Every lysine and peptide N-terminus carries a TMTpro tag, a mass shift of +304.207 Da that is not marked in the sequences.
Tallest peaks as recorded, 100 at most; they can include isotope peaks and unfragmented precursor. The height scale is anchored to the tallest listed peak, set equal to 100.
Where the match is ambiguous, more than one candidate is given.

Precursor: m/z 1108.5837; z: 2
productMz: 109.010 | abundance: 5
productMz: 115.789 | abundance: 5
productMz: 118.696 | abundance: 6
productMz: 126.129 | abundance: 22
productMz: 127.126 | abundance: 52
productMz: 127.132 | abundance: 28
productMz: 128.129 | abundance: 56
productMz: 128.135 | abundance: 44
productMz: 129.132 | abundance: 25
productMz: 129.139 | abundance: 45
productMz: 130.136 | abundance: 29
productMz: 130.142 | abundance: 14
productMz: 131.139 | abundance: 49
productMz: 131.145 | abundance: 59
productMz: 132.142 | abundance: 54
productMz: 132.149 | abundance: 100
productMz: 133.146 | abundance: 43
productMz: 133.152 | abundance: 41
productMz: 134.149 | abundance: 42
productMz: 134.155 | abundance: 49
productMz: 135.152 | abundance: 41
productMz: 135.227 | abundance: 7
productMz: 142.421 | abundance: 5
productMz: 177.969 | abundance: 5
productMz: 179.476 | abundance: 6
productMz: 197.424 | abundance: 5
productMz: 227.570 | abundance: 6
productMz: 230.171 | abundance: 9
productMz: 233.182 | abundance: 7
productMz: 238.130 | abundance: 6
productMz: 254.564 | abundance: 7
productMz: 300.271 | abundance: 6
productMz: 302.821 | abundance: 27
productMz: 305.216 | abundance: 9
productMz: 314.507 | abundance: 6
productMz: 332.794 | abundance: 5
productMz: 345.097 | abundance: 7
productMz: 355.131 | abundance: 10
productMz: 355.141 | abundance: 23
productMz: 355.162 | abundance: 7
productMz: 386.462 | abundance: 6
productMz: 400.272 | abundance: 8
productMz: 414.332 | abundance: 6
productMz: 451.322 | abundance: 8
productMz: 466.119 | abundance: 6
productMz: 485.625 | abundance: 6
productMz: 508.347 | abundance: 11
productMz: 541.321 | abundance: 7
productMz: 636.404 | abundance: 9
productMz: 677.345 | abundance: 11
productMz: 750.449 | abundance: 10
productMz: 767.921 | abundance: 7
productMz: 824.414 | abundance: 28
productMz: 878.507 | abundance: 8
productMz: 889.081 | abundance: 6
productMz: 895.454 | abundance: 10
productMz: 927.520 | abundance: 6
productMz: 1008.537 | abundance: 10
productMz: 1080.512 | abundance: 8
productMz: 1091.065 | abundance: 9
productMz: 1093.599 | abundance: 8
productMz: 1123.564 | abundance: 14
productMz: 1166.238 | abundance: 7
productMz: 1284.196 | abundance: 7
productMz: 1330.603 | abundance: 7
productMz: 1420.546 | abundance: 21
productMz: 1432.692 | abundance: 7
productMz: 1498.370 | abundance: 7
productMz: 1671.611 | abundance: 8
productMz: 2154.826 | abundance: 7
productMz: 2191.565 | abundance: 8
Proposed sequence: DQEFAIDTNGAGGQGK
Probability correct: 99%
Competing matches: none
Mods: only the fixed ones; Formula: C82[13C]14H152N22[15N]4O33; Mass error: +7.3 ppm; Intensity explained: 74%; Measured neutral mass: 2215.153 Da; Order not shown by the fragments: D1-E3, T8-N9, G10-A11
What each peak is: 126.129 [tag reporter]; 127.126 [tag reporter]; 127.132 [tag reporter]; 128.129 [tag reporter]; 128.135 [tag reporter]; 129.132 [tag reporter]; 129.139 [tag reporter]; 130.136 [tag reporter]; 130.142 [tag reporter]; 131.139 [tag reporter]; 131.145 [tag reporter]; 132.142 [tag reporter]; 132.149 [tag reporter]; 133.146 [tag reporter]; 133.152 [tag reporter]; 134.149 [tag reporter]; 134.155 [tag reporter]; 135.152 [tag reporter]; 305.216 [cleaved tag]; 451.322 [y1]; 508.347 [y2]; 636.404 [y3]; 677.345 [b3]; 750.449 [y5]; 824.414 [b4]; 878.507 [y7]; 895.454 [b5]; 1008.537 [b6]; 1093.599 [y9]; 1123.564 [b7]

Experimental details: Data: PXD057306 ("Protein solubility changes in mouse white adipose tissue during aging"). Sample organism: Mus musculus. Conditions of this sample: run type: fraction series; material: white adipose tissue; fraction: basic pH reverse phase fraction 19. Digestion was done with trypsin. Recorded with HCD fragmentation (instrument: Q Exactive HF).